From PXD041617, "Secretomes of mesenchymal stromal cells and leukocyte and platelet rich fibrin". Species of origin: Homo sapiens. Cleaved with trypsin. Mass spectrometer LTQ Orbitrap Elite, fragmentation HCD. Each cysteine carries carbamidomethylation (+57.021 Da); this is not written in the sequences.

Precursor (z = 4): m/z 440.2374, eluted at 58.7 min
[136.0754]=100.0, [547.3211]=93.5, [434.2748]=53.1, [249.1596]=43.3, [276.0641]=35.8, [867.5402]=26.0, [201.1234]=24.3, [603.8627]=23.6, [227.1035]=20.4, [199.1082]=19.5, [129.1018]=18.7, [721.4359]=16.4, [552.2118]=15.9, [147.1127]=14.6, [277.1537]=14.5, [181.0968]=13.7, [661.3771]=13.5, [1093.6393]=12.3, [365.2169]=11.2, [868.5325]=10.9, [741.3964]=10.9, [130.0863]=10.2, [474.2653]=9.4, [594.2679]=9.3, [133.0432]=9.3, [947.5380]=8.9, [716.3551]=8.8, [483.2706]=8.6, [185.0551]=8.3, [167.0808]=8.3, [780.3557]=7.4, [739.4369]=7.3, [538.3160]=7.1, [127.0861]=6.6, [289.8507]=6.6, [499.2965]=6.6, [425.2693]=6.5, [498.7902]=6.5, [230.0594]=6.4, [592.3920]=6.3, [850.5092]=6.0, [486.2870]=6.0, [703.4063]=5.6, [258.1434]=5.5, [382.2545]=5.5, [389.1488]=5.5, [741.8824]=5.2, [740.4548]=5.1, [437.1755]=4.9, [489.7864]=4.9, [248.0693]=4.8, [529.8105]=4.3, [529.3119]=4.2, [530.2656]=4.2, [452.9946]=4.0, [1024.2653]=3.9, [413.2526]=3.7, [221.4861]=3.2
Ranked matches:
- LYCDLPEPRKPLEK (secure, 99%)
Calculated mass: 1756.9182 Da
Cleavages seen: 9 of 13
From protein: Serotransferrin (TF, P02787)
Measured neutral mass: 1756.920 Da
Order not fixed by the main ion series: L1-Y2, P8-K10, P11-L12
Matched peaks: 136.0754 is Y immonium | 547.3211 is y9^2 | 434.2748 is y7^2 | 249.1596 is a2 | 276.0641 is internal CD | 867.5402 is y7 | 603.8627 is y10^2 | 227.1035 is internal PE | 199.1082 is internal PE-CO | 129.1018 is y1-H2O | 721.4359 is internal PRKPLE | 552.2118 is b4 | 147.1127 is y1 | 277.1537 is b2 | 661.3771 is y11^2 | 1093.6393 is y9 | 365.2169 is y9^3 | 741.3964 is y12^2 | 130.0863 is y1-NH3 | 133.0432 is C(cam) immonium | 538.3160 is y9-H2O^2 | 289.8507 is y7^3 | 499.2965 is y8^2 M+1 | 425.2693 is y7-H2O^2 | 498.7902 is y8^2 | 592.3920 is internal PRKPL | 850.5092 is y7-NH3 | 486.2870 is y4 | 258.1434 is y2-H2O | 382.2545 is internal PRK | 389.1488 is internal CDL | 741.8824 is b12^2 | 489.7864 is y8-H2O^2 | 248.0693 is internal CD-CO